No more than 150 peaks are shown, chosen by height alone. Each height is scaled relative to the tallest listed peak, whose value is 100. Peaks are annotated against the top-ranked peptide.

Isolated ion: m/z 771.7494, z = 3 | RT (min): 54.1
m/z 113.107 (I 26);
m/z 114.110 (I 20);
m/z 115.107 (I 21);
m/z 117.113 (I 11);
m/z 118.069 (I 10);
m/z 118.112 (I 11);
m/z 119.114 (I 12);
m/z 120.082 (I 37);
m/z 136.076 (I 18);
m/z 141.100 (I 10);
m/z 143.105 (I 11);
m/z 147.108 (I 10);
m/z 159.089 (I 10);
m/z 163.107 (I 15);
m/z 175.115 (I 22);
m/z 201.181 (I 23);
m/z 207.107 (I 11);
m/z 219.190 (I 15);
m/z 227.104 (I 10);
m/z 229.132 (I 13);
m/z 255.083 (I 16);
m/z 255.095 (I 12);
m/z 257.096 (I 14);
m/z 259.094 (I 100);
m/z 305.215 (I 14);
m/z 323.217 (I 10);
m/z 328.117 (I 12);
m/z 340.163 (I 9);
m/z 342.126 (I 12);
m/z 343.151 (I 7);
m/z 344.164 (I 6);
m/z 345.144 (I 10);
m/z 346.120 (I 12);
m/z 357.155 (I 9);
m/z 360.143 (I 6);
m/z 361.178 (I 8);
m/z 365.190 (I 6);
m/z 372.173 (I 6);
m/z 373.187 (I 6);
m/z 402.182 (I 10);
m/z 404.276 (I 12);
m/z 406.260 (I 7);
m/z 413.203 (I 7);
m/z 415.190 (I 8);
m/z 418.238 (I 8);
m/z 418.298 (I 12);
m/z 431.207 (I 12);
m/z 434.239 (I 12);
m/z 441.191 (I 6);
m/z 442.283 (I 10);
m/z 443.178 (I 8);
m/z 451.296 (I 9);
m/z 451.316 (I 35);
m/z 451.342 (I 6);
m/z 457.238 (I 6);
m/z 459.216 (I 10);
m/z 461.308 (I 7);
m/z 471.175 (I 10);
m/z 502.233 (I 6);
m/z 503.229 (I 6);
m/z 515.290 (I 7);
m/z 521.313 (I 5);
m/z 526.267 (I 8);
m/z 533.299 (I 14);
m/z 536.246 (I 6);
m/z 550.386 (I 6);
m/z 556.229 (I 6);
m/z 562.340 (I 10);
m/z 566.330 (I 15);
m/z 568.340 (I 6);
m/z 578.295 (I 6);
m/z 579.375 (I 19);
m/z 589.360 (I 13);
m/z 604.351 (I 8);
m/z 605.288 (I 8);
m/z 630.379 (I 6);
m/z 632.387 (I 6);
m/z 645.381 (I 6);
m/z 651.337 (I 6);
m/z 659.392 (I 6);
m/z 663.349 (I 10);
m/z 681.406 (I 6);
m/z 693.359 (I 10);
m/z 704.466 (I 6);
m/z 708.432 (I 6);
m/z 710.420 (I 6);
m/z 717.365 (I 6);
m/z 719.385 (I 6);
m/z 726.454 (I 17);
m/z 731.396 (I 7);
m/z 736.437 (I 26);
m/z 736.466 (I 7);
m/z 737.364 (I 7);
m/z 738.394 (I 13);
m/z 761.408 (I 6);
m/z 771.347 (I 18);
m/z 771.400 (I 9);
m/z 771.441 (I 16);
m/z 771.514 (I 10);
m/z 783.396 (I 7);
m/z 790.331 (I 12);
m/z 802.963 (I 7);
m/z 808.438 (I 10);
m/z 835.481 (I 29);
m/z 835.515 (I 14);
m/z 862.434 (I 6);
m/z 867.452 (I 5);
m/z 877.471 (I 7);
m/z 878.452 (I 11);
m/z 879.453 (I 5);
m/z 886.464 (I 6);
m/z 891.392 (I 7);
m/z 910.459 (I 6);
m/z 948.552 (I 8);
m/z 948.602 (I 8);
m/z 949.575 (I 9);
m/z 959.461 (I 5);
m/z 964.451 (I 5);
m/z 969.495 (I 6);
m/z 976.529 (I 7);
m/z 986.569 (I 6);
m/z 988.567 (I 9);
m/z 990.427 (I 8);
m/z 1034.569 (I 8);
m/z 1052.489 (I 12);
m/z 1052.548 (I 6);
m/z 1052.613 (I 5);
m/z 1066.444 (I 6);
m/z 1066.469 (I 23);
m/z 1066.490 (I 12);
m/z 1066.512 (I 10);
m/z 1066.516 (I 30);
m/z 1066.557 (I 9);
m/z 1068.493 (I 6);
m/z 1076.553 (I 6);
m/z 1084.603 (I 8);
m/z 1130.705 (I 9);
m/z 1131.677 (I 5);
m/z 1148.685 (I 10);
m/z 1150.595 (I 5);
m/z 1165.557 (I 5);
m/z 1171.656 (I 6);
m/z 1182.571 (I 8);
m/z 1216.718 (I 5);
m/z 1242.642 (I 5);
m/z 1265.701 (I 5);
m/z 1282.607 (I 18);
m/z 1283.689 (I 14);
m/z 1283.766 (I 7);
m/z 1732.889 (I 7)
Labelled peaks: 175.115 -> y1, 783.396 -> y7, 1066.490 -> y10, 1165.557 -> y11, 404.276 -> b1, 461.308 -> b2, 589.360 -> b3, 736.437 -> b4, 835.481 -> b5, 1148.685 -> b8, 719.385 -> b4-NH3, 1130.705 -> b8-H2O, 1131.677 -> b8-NH3, 708.432 -> a4, 113.107 -> reporter, 114.110 -> reporter, 115.107 -> reporter, 117.113 -> reporter, 118.112 -> reporter, 119.114 -> reporter
ID: [iTRAQ8plex]-VGQFVILSVPGEFTTMAGR (90%)
Modifications: an iTRAQ 8-plex tag on the N-terminus | Formula: C98[13C]7H169N26[15N]O29S | Calculated monoisotopic mass: 2312.2505 Da | Cleavages seen: 9 of 18 | Observed mass: 2312.226 Da

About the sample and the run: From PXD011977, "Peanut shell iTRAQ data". Sample from Arachis hypogaea. Sample details: run type: fraction series; material: shell; extract: high-pH reversed-phase peptide fraction; itraq channels: mixed treatment conditions. Protein cleavage by trypsin. Instrument = TripleTOF 5600.